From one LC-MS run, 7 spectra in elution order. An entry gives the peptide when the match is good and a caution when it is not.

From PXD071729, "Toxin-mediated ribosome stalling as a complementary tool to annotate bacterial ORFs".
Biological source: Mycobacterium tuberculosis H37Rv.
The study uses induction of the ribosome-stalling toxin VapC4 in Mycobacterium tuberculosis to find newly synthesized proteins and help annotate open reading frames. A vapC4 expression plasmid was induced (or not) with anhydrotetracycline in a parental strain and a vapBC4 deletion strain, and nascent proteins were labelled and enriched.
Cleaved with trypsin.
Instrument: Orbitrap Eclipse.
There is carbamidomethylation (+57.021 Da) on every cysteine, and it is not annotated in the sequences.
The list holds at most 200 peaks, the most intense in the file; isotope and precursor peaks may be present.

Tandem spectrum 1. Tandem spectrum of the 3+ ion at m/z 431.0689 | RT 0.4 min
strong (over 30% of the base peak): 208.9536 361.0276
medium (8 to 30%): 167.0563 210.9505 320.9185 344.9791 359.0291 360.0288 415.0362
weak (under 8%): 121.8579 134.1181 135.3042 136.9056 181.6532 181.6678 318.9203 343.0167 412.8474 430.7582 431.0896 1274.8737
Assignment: no reliable match

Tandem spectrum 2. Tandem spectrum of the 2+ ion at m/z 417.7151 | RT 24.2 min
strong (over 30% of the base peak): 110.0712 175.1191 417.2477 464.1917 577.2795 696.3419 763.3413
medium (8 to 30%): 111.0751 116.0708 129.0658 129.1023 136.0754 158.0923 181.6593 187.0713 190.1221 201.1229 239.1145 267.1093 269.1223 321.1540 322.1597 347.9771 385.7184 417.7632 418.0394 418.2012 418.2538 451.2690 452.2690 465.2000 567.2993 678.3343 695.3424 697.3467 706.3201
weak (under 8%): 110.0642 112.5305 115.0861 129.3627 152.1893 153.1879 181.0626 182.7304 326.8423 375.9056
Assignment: unidentified

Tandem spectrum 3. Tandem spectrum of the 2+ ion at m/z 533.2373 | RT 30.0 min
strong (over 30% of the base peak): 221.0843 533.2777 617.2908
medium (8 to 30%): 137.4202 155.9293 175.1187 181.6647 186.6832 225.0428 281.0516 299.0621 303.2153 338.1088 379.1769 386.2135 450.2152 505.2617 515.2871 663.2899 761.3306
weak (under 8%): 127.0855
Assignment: unidentified

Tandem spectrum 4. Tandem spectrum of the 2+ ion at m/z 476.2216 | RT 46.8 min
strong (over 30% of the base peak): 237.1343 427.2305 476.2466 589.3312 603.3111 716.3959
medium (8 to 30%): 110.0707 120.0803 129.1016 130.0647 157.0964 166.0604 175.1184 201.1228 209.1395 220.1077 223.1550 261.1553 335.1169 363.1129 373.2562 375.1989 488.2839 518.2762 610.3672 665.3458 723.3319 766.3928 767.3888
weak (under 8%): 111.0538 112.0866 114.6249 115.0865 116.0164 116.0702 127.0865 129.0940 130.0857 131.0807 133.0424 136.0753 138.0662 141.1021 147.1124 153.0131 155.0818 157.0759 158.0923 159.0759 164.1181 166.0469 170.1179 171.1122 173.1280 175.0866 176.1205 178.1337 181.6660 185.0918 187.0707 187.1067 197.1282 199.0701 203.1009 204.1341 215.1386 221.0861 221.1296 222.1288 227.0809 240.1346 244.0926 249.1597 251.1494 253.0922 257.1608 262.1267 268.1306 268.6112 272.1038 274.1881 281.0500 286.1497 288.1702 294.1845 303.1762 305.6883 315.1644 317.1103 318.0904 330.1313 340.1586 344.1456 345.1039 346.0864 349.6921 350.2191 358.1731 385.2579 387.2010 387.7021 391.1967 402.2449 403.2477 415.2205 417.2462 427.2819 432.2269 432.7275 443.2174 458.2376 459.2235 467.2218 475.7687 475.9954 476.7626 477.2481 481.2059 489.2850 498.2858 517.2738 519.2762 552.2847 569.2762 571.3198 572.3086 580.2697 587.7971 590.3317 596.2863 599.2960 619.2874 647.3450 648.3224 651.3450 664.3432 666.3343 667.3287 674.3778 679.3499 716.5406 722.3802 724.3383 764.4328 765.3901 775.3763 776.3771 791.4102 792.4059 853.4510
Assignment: no peptide assigned
Several fragments fit a peptide of similar m/z: VHIDDVVR, charge 2, m/z 476.76; its peaks: y1 175.1184, b2 237.1343, y2 274.1881, b3 350.2191, y3 373.2562, y4 488.2839, b5 580.2697, y5 603.3111, y6 716.3959, y7 853.4510

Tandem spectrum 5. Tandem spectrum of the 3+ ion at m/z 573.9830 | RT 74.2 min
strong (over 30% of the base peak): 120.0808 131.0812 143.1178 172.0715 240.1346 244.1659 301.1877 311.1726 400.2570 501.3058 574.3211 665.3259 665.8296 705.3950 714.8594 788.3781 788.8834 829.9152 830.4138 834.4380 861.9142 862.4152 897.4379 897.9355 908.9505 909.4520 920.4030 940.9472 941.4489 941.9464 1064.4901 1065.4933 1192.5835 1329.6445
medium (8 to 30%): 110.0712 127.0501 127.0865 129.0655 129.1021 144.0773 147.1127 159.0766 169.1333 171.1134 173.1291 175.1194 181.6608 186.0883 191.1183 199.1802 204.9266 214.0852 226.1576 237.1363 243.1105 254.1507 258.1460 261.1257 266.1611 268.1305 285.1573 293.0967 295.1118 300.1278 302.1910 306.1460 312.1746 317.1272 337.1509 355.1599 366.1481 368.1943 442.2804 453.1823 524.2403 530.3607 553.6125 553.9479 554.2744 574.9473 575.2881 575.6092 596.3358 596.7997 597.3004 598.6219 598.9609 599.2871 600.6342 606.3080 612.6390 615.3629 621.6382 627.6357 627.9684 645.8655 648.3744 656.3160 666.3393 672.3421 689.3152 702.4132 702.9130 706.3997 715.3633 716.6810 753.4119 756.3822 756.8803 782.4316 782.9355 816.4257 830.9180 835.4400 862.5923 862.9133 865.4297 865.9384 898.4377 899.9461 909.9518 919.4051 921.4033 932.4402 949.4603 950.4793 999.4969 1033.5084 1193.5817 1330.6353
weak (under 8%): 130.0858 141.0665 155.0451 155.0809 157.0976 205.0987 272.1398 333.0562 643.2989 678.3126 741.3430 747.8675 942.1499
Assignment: GVCLVGPHRDDLILR
Estimated probability: 0.75
Peak identities:
* 175.1194 = y1 +R
* 596.3358 = y10 2+
* 645.8655 = y11 2+ +V
* 702.4132 = y12 2+ +L
* 782.4316 = y13 2+ +C
* 157.0976 = b2 +GV
* 317.1272 = b3 +C
* 129.1021 = a2
* 110.0712 = immonium H
* 702.9130 = y12 2+ 13C
* 782.9355 = y13 2+ 13C
Looks chimeric with: GANGISAFM(ox)VHKDDEGFTVGPK, charge 4, m/z 574.03; its peaks: b2 129.0655, y1 147.1127, b3 243.1105, y2 244.1659, y3 301.1877, y4 400.2570, y5 501.3058, y6 648.3744, y7 705.3950, y8 834.4380, y9 949.4603, y10 1064.4901, y11 1192.5835, y12 1329.6445

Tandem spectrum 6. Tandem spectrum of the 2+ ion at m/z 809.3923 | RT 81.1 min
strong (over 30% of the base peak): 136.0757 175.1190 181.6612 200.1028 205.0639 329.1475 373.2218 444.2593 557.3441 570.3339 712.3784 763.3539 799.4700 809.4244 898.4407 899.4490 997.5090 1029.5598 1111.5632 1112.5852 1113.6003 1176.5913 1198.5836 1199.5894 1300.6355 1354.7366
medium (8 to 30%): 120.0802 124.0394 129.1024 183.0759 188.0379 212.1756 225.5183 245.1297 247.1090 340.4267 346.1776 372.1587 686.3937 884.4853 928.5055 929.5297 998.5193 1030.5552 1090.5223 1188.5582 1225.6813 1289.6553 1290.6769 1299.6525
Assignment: no peptide assigned

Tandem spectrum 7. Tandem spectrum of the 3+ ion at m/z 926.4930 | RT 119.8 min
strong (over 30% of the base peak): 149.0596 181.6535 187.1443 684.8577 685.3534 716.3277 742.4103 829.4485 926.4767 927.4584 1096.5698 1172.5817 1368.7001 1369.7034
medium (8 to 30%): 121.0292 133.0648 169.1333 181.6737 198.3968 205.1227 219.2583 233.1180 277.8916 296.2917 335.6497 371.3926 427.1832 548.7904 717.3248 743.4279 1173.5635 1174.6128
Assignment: TIPFENLDPLLGVPVDDLSPQALADK
Estimated probability: 0.60
Peak identities:
* 742.4103 = y7
* 829.4485 = y8 +S
* 1172.5817 = y11 +DDL
* 1368.7001 = y13 +PV
* 684.8577 = y13 2+
* 187.1443 = a2
* 427.1832 = internal-PVDD
* 716.3277 = internal-PFENLD
* 685.3534 = y13 2+ 13C
* 717.3248 = internal-PFENLD 13C
* 1369.7034 = y13 13C